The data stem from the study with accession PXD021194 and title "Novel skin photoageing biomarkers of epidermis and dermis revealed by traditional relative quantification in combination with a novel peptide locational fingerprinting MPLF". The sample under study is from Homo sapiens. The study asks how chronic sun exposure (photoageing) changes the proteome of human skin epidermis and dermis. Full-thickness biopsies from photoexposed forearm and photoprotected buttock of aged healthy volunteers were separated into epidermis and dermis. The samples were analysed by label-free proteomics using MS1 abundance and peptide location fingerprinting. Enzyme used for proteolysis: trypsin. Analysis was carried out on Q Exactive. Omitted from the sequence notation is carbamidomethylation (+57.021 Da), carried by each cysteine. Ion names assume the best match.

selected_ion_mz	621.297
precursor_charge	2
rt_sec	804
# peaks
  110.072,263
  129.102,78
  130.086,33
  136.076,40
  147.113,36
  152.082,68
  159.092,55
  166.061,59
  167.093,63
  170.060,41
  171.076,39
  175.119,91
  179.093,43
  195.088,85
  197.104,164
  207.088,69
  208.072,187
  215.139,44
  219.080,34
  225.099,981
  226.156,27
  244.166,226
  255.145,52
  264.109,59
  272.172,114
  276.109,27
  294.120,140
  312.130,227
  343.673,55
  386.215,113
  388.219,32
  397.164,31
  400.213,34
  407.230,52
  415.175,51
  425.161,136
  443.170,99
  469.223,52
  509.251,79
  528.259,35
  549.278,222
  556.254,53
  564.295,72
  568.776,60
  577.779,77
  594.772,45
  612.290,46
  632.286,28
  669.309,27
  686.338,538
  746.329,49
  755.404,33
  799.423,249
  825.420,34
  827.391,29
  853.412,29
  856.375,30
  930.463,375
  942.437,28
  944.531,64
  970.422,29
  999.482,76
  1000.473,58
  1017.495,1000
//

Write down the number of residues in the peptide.
Peptide length = 10 residues.

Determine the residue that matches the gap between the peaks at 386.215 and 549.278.
The gap equals 163.063 and corresponds to tyrosine (Y), which has a residue mass of 163.063.

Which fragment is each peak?
110.072 -> H immonium; 136.076 -> Y immonium; 175.119 -> y1; 197.104 -> a2; 207.088 -> b2-H2O; 219.080 -> internal SM; 225.099 -> b2; 255.145 -> y2-NH3; 272.172 -> y2; 294.120 -> b3-H2O; 312.130 -> b3; 343.673 -> y5 2+; 386.215 -> y3; 400.213 -> y6 2+; 415.175 -> a4; 425.161 -> b4-H2O; 443.170 -> b4; 469.223 -> internal HSMI; 509.251 -> y8 2+; 528.259 -> a5; 549.278 -> y4; 556.254 -> b5; 568.776 -> y9-H2O 2+; 577.779 -> y9 2+; 612.290 -> p-H2O 2+; 669.309 -> y5-NH3; 686.338 -> y5; 799.423 -> y6; 856.375 -> b7; 930.463 -> y7; 970.422 -> b8; 999.482 -> y8-H2O; 1000.473 -> y8-NH3; 1017.495 -> y8

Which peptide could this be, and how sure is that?
SHSMIHYNPR
Match confidence: 99%

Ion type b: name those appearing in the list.
b2, b3, b4, b5, b7 and b8.

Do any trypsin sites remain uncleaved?
No missed cleavages.

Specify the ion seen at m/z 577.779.
m/z: 577.779 | Ion: y9 2+ | Description: the last 9 residues (HSMIHYNPR), charge 2+

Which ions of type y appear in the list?
y1, y2, y3, y4, y5, y6, y7, y8 and y9.